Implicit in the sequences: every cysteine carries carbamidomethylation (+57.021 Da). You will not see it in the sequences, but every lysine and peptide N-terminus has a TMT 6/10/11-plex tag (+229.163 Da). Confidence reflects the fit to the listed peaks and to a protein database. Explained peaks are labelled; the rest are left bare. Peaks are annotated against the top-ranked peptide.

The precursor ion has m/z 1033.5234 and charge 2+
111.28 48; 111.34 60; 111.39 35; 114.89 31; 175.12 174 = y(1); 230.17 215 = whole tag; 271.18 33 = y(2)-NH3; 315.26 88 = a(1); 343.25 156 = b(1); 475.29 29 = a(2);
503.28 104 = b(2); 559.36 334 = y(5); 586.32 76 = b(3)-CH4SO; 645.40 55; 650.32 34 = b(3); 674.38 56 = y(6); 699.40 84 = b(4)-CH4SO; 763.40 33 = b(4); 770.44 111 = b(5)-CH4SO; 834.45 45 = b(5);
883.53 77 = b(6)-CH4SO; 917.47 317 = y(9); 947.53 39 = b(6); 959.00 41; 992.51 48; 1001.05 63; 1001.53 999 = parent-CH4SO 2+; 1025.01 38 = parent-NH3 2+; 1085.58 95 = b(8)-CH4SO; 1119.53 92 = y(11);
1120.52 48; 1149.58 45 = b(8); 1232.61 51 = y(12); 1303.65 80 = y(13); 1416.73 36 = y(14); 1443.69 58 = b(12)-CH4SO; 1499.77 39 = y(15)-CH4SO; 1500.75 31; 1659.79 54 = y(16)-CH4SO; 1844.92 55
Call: LCM(+15.99)IALSDGGEDATVLR
Confidence: almost certain, 99%
Modifications: oxidation on M3 | Elemental formula: C83[13C]4H149N22[15N]O30S2 | Calculated mass: 2065.0387 Da | Precursor mass error: -3.1 ppm | Matched intensity: 87% | Measured neutral mass: 2065.032 Da | Order not fixed by the main ion series: S7-D8, G9-E11, A13-L16

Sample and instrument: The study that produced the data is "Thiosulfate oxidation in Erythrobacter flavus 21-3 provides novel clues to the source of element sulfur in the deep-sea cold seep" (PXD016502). This sample is of Qipengyuania flava origin. Peptides were generated by digestion with trypsin. These are HCD spectra acquired on Q Exactive Plus.